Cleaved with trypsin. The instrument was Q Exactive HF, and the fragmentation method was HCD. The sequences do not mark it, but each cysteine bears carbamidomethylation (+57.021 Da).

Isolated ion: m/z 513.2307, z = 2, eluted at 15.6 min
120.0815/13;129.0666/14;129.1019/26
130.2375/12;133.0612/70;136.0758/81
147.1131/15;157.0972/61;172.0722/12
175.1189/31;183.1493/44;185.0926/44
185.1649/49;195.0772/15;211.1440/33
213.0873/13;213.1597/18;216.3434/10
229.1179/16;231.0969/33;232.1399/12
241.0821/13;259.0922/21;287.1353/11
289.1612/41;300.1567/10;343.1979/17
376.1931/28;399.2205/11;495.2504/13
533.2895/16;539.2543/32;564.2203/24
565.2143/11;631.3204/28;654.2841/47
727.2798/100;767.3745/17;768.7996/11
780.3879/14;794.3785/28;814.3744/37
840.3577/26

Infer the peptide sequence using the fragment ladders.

A precursor at m/z 513.2307 with charge 2+ means a neutral mass of 1024.447 Da.

From the C-terminus, the y series, with water plus one proton (19.018) as its origin:
y1 175.1189: +156.1011 = R
y2 289.1612: +114.0423 = N
y3 376.1931: +87.0319 = S
y4 539.2543: +163.0612 = Y
y5 654.2841: +115.0298 = D
y6 767.3745: +113.0904 = L/I
Subtracting the last y ion from MH+: 258.08 = tentatively E + E

The steps fix [258.08]LDYSNR, where a mass stands for residues that they leave open. Read L as L or I.

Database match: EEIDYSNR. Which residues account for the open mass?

The gap of 258.08 is EE, calculated 258.085.
Total: 1024.446 Da calculated, 1024.447 Da from the precursor.

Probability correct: 99%
Marked peaks: 136.0758: Y immonium, 175.1189: y1, 231.0969: a2, 241.0821: b2-18, 259.0922: b2, 289.1612: y2, 376.1931: y3, 539.2543: y4, 654.2841: y5, 767.3745: y6